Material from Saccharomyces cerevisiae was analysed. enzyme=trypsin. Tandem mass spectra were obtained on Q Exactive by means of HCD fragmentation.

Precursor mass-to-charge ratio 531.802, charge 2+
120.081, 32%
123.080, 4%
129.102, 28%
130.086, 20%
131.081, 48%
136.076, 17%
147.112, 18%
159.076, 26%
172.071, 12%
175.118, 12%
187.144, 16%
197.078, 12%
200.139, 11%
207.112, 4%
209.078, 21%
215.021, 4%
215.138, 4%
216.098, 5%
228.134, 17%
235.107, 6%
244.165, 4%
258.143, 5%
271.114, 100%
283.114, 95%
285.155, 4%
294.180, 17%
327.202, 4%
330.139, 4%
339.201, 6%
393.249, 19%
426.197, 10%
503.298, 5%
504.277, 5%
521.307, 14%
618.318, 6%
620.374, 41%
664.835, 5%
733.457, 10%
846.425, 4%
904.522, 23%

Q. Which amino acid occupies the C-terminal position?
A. That is lysine (K).

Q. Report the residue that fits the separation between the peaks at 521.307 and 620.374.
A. It works out to 99.067, which fits valine (V) (residue mass 99.068).

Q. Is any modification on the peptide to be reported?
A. No.

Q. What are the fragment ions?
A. 120.081 -> immonium F, 129.102 -> y1-H2O, 130.086 -> y1-NH3, 131.081 -> a2, 147.112 -> y1, 159.076 -> b2, 172.071 -> internal GN, 200.139 -> internal NI-CO, 216.098 -> b3, 228.134 -> internal NI, 285.155 -> internal GNI, 294.180 -> y2, 327.202 -> internal NIV, 330.139 -> b4, 393.249 -> y3, 426.197 -> b5-NH3, 503.298 -> y4-H2O, 504.277 -> y4-NH3, 521.307 -> y4, 620.374 -> y5, 733.457 -> y6, 904.522 -> y8

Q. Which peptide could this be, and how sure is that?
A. SAGNIVQVFK (99%)

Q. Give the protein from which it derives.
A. DNA-directed RNA polymerase II subunit RPB2 (RPB2, P08518), residues 218 to 227.

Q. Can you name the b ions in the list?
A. b2, b3 and b4.

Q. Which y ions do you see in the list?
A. y1, y2, y3, y4, y5, y6 and y8.

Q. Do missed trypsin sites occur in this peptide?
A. No missed cleavages.